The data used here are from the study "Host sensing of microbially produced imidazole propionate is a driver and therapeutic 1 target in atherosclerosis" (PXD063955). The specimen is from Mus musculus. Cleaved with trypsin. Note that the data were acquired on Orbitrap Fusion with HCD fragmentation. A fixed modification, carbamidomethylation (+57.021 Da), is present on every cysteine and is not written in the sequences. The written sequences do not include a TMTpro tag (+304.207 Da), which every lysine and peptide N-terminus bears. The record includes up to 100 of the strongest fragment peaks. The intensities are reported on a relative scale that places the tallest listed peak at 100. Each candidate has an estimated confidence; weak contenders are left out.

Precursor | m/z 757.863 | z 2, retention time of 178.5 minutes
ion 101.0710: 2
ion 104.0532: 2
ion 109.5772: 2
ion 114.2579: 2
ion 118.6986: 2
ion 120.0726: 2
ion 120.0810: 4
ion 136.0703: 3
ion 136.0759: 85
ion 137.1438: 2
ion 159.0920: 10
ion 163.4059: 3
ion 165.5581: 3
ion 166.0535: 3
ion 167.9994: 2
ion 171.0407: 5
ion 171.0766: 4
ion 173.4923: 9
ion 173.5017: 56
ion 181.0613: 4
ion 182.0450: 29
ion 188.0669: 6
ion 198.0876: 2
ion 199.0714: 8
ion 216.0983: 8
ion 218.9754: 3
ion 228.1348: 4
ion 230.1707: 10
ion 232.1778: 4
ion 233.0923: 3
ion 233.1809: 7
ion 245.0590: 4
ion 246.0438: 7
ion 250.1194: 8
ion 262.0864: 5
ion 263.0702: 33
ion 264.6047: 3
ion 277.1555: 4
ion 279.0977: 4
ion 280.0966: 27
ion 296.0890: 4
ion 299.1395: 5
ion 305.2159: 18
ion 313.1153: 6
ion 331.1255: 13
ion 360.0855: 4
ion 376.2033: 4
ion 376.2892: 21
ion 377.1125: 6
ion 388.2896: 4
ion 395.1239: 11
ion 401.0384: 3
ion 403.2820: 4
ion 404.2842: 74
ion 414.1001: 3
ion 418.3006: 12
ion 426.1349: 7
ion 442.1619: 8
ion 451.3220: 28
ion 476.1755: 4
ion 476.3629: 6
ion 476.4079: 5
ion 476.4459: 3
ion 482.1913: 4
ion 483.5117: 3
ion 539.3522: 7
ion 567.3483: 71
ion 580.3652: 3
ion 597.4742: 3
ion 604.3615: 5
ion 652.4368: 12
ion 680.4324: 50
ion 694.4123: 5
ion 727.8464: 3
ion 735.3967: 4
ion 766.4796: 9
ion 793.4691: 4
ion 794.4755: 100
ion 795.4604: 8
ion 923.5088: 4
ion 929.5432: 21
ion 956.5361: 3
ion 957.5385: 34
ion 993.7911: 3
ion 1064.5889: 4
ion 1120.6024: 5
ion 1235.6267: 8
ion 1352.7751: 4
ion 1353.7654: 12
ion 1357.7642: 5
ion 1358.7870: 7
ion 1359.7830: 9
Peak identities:
280.0966: y2 +M[+15.9949]N
395.1239: y3 +D
404.2842: b1 +V
567.3483: b2 +Y
680.4324: b3 +I
794.4755: b4 +N
957.5385: b5 +Y
1120.6024: b6 +Y
1235.6267: b7 +D
216.0983: y2-CH4SO
262.0864: y2-H2O
263.0702: y2-NH3
331.1255: y3-CH4SO
377.1125: y3-H2O
376.2892: a1
539.3522: a2
652.4368: a3
766.4796: a4
929.5432: a5
228.1348: int IN
277.1555: int YI
279.0977: int YD
426.1349: int YDM[+15.9949]
442.1619: int YYD
104.0532: immonium M
136.0759: immonium Y
305.2159: intact tag
Shortlist: {"VYINYYDM[+15.9949]N": "very high"}
Elemental formula: C63[13C]7H100N12[15N]2O21S
Share of listed intensity explained: 62%
Bond coverage: 7 of 8
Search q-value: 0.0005
Neutral mass: 1513.711 Da
Residues the ladder does not order: M8-N9